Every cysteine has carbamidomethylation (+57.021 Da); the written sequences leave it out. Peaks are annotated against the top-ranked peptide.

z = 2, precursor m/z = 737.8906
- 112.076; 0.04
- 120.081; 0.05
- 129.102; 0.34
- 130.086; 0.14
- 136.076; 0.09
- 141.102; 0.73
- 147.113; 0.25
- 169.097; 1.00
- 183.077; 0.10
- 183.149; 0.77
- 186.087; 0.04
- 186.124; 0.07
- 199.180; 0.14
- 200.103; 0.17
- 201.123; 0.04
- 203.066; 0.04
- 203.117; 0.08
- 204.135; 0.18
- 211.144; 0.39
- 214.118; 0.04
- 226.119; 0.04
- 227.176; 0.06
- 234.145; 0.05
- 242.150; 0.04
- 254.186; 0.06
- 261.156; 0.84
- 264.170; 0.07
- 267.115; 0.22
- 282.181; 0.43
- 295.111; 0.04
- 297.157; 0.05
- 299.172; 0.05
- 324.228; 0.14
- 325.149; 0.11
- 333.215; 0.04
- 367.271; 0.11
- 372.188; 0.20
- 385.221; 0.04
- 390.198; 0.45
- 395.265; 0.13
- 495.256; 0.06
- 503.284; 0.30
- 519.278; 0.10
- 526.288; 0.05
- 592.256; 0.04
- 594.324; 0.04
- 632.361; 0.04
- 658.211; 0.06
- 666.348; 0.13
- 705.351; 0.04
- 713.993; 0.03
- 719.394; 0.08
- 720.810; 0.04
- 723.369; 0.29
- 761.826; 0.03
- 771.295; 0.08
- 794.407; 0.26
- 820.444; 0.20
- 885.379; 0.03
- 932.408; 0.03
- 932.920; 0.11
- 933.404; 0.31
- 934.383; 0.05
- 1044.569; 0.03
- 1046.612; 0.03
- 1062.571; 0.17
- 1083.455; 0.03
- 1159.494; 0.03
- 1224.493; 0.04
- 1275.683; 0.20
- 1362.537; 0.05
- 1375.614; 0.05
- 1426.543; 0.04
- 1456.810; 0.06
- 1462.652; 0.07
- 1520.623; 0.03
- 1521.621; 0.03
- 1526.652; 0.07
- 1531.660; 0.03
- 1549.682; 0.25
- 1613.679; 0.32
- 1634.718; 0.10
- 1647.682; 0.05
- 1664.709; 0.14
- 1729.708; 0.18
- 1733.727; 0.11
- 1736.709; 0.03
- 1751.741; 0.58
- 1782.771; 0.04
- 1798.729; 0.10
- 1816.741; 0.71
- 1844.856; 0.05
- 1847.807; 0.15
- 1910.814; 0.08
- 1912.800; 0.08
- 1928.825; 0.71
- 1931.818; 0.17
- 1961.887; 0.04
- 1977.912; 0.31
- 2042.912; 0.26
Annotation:
- y(1) +K, 147.113
- y(2) +S, 234.145
- y(3) +V, 333.215
- y(5) +GE, 519.278
- y(6) +L, 632.361
- y(7) +S, 719.394
- y(8) +T, 820.444
- y(10) +EI, 1062.571
- y(13) +GGV, 1275.683
- b(2) +AQ, 200.103
- y(1)-H2O, 129.102
- y(1)-NH3, 130.086
- y(10)-H2O, 1044.569
- b(2)-NH3, 183.077
ID: AQGGVEITSLGEVSK [probable, 90%]
Precursor error: -0.6 ppm
Cleavages seen: 9 of 14
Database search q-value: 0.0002
Neutral mass: 1473.767 Da
Order not fixed by the main ion series: A1-Q2, G3-V5, E6-I7, G11-E12

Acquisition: The digest was prepared with trypsin. Processing: isotope clusters collapsed and converted to charge 1; other peaks left as measured.